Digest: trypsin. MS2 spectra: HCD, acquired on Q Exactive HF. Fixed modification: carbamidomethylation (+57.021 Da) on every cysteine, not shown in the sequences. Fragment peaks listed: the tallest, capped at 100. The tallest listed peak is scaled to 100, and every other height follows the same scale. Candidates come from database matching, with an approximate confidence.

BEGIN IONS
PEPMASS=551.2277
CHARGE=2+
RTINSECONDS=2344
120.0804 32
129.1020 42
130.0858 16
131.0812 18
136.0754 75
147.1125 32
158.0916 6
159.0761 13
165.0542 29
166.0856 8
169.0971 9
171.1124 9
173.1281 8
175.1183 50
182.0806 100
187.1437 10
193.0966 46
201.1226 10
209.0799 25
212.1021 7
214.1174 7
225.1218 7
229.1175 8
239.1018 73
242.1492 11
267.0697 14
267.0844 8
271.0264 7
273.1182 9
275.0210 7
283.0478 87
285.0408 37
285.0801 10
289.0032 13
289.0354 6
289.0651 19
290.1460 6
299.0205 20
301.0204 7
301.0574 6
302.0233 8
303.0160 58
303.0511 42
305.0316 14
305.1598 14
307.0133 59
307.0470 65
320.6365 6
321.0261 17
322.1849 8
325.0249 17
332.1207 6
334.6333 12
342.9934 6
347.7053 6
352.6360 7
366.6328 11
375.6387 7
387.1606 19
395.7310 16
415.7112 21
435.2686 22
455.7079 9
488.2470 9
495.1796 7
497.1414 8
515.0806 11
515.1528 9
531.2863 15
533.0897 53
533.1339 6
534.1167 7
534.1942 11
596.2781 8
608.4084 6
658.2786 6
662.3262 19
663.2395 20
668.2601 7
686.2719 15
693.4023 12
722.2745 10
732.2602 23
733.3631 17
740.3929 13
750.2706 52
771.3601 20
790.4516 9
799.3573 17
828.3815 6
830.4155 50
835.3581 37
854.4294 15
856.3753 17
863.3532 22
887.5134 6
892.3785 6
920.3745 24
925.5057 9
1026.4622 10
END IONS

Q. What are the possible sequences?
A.
* RDDM(ox)ESLGY - 99%

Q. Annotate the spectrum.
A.
mz,ion
136.0754,immonium Y
182.0806,y1
239.1018,y2
332.1207,b5^2+
366.6328,b6-H2O^2+
375.6387,b6^2+
387.1606,b3
534.1942,b4
663.2395,b5
686.2719,b6-CH4SO
722.2745,a6
732.2602,b6-H2O
750.2706,b6
799.3573,b7-CH4SO
835.3581,a7
856.3753,b8-CH4SO
863.3532,b7
892.3785,a8
920.3745,b8

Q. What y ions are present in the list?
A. y1 and y2.

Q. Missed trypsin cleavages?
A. The count is 1, after R1.

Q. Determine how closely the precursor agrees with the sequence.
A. The m/z should be 551.2295 in theory, so the error is -3.3 ppm.